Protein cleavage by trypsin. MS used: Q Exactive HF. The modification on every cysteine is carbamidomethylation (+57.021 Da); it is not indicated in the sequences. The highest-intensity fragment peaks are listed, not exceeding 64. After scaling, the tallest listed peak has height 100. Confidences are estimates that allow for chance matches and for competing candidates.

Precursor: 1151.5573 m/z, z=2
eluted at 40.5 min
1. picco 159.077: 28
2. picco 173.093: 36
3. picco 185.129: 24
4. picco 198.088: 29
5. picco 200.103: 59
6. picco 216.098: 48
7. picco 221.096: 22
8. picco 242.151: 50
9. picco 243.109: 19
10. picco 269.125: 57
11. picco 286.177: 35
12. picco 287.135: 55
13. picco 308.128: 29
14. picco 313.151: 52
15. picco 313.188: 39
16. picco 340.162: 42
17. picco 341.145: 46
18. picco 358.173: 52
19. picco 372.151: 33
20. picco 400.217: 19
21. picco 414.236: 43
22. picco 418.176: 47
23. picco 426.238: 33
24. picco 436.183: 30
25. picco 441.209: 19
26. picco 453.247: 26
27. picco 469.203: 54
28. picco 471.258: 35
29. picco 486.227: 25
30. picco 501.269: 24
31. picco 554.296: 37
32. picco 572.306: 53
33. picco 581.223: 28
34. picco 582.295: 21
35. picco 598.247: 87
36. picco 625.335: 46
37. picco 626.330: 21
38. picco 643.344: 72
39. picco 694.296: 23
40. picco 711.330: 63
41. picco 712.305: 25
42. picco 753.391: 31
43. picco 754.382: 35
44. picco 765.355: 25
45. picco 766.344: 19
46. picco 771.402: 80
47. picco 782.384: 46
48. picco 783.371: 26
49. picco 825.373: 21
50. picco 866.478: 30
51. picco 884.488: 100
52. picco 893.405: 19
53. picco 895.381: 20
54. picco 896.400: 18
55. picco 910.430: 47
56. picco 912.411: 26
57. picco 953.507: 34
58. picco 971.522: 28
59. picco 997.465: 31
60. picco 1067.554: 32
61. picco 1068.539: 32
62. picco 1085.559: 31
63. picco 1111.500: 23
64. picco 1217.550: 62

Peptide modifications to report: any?
No.

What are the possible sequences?
1. TAIQSAAQLSNPENQELAQSAM - 99%

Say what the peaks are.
[(884.488, "b9"), (598.247, "internal PENQE"), (771.402, "b8"), (643.344, "b7"), (711.330, "internal PENQEL"), (1217.550, "y11"), (200.103, "internal AQ"), (269.125, "internal QSA-H2O"), (287.135, "internal QSA"), (469.203, "internal PENQ"), (572.306, "b6"), (358.173, "internal QSAA"), (242.151, "internal IQ"), (216.098, "internal QS"), (418.176, "y4-H2O"), (625.335, "b7-H2O"), (341.145, "internal NPE"), (414.236, "b4"), (313.188, "internal AIQ"), (554.296, "b6-H2O"), (173.093, "b2"), (286.177, "b3"), (754.382, "b8-NH3"), (953.507, "b10-H2O"), (372.151, "internal ENQ"), (1068.539, "b11-NH3"), (1067.554, "b11-H2O"), (753.391, "b8-H2O"), (1085.559, "b11"), (436.183, "y4"), (866.478, "b9-H2O"), (198.088, "internal QS-H2O"), (308.128, "y3"), (159.077, "internal SA"), (971.522, "b10"), (501.269, "b5"), (185.129, "internal AI"), (221.096, "y2"), (400.217, "internal AIQS"), (243.109, "internal NQ")]

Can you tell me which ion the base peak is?
The ion observed at m/z 884.488 is b9. It represents the first 9 residues (TAIQSAAQL), charge 1+.

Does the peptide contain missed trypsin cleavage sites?
It has none.

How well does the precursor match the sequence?
The m/z calculates to 1151.5526, so the error is +4.1 ppm.